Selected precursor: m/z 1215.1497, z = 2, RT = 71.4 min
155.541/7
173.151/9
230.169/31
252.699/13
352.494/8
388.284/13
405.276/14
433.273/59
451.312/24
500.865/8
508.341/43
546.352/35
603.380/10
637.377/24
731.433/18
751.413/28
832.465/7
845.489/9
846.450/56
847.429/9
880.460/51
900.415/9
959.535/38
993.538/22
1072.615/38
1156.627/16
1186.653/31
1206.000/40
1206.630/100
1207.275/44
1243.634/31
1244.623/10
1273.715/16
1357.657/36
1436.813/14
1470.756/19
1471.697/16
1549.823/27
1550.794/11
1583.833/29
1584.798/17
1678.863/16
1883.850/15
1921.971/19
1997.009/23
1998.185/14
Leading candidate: (tmtpro)-QLGQDLLNSYIENEGK(tmtpro) (very high, 99%)
Modifications: a TMTpro tag on the N-terminus and a TMTpro tag on K16
Error: -10.1 ppm
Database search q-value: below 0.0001
Precursor neutral mass: 2428.285 Da
Annotated peaks: 1206.630 precursor-NH3²⁺; 433.273 b1; 846.450 b5; 880.460 y5; 508.341 y2; 1072.615 b7; 959.535 b6; 1357.657 y9; 546.352 b2; 1186.653 b8; 1243.634 y8; 1583.833 y11; 751.413 y4; 1549.823 b11; 451.312 y1; 637.377 y3; 1997.009 y15; 993.538 y6; 1470.756 y10; 1921.971 b14; 731.433 b4; 1273.715 b9; 1156.627 y7; 1678.863 b12; 405.276 a1; 603.380 b3

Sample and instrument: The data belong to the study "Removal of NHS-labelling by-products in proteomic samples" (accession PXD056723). Species in the dataset: Homo sapiens and Bos taurus. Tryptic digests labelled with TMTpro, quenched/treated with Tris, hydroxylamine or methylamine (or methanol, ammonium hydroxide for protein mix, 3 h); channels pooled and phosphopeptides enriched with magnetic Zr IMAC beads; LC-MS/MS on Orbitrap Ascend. Experimental condition: strain: Expi293; material: cell line tryptic peptides; treatment: Tris quench. Digest: trypsin. Data were collected with HCD fragmentation on Orbitrap Ascend.